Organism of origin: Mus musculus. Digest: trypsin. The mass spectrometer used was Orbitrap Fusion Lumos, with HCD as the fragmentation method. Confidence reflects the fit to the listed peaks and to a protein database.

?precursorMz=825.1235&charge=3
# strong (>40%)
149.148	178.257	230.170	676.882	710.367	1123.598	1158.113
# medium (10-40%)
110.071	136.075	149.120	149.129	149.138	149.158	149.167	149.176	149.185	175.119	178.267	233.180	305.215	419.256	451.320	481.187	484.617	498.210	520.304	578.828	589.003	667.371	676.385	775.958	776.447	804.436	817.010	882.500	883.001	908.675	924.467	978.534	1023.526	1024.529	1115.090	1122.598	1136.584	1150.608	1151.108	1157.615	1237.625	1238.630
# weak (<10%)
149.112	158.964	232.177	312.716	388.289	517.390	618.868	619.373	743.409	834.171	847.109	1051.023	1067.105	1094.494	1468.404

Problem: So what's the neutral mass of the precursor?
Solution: The calculation (m/z − 1.00728) × 3 returns 2472.349 Da.

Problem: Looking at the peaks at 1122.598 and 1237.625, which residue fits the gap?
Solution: A difference of 115.027 is observed; it matches aspartate (D), residue mass 115.027.

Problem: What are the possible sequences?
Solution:
1. (tmtpro)-NTFHK(tmtpro)DVVVDLVC(cam)YR: 99%

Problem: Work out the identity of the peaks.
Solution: [(110.071, "Imm-H"), (136.075, "Imm-Y"), (175.119, "y1"), (305.215, "tag ion"), (419.256, "b1"), (481.187, "y3-NH3"), (498.210, "y3"), (520.304, "b2"), (618.868, "b5^2+"), (619.373, "b5^2+ isotope"), (667.371, "b3"), (676.385, "b6^2+"), (676.882, "b6^2+ isotope"), (710.367, "y5"), (804.436, "b4"), (882.500, "b10^2+"), (883.001, "b10^2+ isotope"), (924.467, "y7"), (1023.526, "y8"), (1122.598, "y9"), (1237.625, "y10")]

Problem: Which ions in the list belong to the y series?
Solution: y1, y3, y5, y7, y8, y9 and y10.